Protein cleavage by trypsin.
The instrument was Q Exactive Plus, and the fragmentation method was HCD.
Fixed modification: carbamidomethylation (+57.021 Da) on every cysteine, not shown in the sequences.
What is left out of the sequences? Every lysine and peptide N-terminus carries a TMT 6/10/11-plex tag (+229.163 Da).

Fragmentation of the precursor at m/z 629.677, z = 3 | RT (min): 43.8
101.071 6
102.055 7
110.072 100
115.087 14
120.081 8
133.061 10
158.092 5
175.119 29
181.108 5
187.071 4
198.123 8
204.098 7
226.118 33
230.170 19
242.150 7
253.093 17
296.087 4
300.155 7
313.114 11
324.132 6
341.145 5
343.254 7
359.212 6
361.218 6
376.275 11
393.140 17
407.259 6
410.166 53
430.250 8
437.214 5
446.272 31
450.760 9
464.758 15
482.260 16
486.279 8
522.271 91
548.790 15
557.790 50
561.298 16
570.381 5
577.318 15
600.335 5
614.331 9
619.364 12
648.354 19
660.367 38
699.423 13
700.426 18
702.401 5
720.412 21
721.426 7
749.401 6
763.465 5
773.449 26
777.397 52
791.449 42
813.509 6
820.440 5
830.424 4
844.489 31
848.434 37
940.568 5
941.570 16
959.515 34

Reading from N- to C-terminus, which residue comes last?
R = arginine.

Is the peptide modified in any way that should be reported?
Yes. Reportable: deamidation on Q3.

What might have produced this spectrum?
LFQ(+0.98)TAHDAIVDTVAR
Estimated probability: 98%

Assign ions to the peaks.
110.07 imm(H)
522.27 b7++
557.79 b8++
791.45 b5
660.37 y6
848.43 b14-NH3++
959.52 y9
446.27 y4
844.49 y8
175.12 y1
773.45 y7
720.41 b4
230.17 whole tag
253.09 int HD
561.30 y5
464.76 b6++
548.79 y10++
619.36 b3
614.33 b9++
120.08 imm(F)
300.16 int DAI
343.25 b1
324.13 int AHD
158.09 y1-NH3
702.40 b4-H2O
437.21 int HDAI
187.07 int DA

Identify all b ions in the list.
b1, b3, b4, b5, b6, b7, b8 and b9.

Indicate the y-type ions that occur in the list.
y1, y4, y5, y6, y7, y8, y9 and y10.